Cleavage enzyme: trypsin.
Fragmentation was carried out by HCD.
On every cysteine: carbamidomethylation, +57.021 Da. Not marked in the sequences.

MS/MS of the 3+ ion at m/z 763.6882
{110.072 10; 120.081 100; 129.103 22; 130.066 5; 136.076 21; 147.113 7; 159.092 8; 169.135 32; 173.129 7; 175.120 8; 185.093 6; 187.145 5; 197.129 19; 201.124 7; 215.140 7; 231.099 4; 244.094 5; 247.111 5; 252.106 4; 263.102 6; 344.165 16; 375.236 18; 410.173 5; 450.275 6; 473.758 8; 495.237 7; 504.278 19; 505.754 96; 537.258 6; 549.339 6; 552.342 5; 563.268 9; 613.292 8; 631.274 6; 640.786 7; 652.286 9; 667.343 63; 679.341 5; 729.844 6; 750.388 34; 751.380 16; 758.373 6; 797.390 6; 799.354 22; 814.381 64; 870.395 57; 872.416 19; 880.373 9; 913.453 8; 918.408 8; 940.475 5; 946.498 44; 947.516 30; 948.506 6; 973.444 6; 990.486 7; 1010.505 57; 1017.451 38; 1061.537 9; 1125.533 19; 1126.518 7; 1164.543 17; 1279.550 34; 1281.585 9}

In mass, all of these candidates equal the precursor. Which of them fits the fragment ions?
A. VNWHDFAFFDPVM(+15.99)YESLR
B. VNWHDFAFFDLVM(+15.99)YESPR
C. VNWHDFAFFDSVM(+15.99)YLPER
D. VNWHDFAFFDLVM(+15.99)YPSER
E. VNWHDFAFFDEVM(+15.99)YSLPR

The peptide is VNWHDFAFFDPVM(+15.99)YESLR (A). Matched b and y ions by option: 17 for A, 12 for B, 12 for C, 12 for D and 12 for E.

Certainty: firm, 99%
Explained peaks: {"y1": 175.120, "y3": 375.236, "y4": 504.278, "y5": 667.343, "y6": 814.381, "y7": 913.453, "y8": 1010.505, "y8^2": 505.754, "y9": 1125.533, "y9^2": 563.268, "b4": 537.258, "b5": 652.286, "b6": 799.354, "b7": 870.395, "b8": 1017.451, "b9": 1164.543, "b10": 1279.550, "y8-64": 946.498, "y8-64^2": 473.758, "y9-64": 1061.537, "b10-18^2": 631.274, "internal-PV-28": 169.135, "internal-SL-28": 173.129, "internal-PV": 197.129, "internal-SL": 201.124, "internal-VM(+15.99)": 247.111, "internal-DF": 263.102, "internal-PVM(+15.99)": 344.165, "internal-FFD": 410.173, "immonium H": 110.072, "immonium F": 120.081, "immonium Y": 136.076, "immonium W": 159.092}